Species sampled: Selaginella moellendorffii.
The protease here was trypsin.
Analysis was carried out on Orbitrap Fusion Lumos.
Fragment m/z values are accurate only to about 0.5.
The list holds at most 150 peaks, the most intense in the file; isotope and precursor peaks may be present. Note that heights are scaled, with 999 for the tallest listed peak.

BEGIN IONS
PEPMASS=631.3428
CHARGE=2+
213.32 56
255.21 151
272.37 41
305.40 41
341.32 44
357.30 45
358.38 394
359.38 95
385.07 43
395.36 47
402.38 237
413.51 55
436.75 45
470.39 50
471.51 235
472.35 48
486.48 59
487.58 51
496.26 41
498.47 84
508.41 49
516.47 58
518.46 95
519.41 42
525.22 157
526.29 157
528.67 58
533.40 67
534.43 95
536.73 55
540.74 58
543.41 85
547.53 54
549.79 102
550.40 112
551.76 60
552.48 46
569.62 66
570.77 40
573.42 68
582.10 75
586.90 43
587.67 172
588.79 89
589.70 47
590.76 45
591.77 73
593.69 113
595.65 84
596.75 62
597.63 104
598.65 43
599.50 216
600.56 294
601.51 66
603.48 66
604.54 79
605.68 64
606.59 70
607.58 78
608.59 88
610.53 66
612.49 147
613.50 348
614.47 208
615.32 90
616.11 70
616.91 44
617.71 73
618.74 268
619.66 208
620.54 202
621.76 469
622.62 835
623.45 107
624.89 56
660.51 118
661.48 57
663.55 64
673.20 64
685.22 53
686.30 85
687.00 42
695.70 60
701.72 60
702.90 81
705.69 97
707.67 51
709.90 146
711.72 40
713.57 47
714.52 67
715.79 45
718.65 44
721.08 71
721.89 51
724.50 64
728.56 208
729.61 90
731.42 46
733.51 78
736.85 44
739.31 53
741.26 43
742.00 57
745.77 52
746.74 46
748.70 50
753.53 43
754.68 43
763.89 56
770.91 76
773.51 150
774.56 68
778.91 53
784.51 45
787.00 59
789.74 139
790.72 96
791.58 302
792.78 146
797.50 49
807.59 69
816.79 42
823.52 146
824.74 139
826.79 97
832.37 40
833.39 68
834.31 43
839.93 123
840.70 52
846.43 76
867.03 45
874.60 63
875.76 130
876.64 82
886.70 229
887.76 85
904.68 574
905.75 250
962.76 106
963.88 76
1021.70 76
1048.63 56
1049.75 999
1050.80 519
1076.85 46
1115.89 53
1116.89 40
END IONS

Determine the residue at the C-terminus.
Lysine, i.e. K.

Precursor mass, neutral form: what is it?
Mass (neutral) 1260.671 Da, computed as (m/z − 1.00728) × 2.

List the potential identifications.
VISSFEGALPNK - 0.99

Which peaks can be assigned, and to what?
213.32,b2
272.37,a3
341.32,y3-NH3
358.38,y3
471.51,y4
472.35,y4 isotope
516.47,b5-H2O
534.43,b5
599.50,y6
622.62,prec-H2O++
663.55,b6
728.56,y7
729.61,y7 isotope
773.51,b8-H2O
774.56,b8-H2O isotope
791.58,b8
875.76,y8
876.64,y8 isotope
886.70,b9-H2O
887.76,b9-H2O isotope
904.68,b9
905.75,b9 isotope
962.76,y9
963.88,y9 isotope
1049.75,y10
1050.80,y10 isotope

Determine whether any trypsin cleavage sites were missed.
None were missed.